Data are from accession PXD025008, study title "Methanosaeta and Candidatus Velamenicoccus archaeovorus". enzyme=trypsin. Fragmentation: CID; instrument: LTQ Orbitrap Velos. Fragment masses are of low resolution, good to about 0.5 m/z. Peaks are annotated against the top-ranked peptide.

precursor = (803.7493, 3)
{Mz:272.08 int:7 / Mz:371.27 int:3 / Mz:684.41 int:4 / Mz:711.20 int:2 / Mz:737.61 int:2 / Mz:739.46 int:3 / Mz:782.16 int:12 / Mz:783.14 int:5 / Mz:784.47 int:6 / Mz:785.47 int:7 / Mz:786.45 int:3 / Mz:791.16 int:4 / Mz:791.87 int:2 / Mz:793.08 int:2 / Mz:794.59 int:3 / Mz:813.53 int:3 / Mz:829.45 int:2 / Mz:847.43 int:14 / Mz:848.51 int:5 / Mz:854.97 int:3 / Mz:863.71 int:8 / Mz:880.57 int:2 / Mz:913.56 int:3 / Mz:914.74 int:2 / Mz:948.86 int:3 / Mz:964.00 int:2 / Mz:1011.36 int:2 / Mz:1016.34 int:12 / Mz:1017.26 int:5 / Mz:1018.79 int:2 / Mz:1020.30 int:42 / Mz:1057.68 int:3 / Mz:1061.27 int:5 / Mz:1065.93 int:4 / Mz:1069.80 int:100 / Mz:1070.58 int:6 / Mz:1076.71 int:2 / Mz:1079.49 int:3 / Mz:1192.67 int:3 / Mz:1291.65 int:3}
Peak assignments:
- 272.08: y2
- 371.27: y3
- 784.47: y7
- 913.56: y8
- 1076.71: y9
- 782.16: y13^2
- 863.71: y14^2
- 684.41: b7
- 847.43: b8
- 1057.68: b10
- 813.53: b14^2
- 1020.30: b18^2
- 1069.80: b19^2
- 829.45: b8-18
- 848.51: b8 M+1
- 914.74: y8 M+1
Match: LAVETGLYPIFEYEN(deam)GQLVPR
How sure: 85%
Mods: deamidation on N15
Molecular formula: C112H169N25O34
Theoretical neutral mass: 2408.2264 Da
Error: -0.1 ppm
Share of listed intensity explained: 71%
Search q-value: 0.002
Measured neutral mass: 2408.226 Da
Residues whose order the peaks leave open: L1-L7, P9-I10, F11-E12, N15-L18, P20-R21